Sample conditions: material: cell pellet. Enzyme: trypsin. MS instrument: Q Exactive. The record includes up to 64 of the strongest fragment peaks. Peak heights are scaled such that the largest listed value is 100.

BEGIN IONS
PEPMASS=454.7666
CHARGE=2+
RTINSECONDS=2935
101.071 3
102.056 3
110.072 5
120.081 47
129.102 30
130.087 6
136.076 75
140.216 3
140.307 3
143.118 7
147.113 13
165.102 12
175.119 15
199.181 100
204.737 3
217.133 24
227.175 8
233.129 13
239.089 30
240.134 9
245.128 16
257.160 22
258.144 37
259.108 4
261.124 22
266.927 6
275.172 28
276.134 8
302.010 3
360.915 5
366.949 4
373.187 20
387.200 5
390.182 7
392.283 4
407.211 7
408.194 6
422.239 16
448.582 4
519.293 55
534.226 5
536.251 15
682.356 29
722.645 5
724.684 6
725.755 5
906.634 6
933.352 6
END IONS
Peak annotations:
101.071 Imm-Q
120.081 Imm-F
129.102 y1-H2O
130.087 y1-NH3
136.076 Imm-Y
147.113 y1
199.181 a2
217.133 int(PF-CO)
227.175 b2
233.129 int(YP-CO)
245.128 int(PF)
257.160 y2-H2O
258.144 y2-NH3
261.124 int(YP)
275.172 y2
276.134 int(FQ)
373.187 int(PFQ)
408.194 int(YPF)
422.239 y3
519.293 y4
536.251 int(YPFQ)
682.356 y5
Best hit: LIYPFQK (prob. 99%)
PTMs: none | Molecular formula: C46H69N9O10 | Calculated mass: 907.5167 Da | Precursor error: +2.1 ppm | Bond coverage: 5 of 6 | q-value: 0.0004 | Protein match: Uncharacterized protein (FUT82_10835, A0A0B7GUN6) | Position in protein: 168-174 | Measured neutral mass: 907.519 Da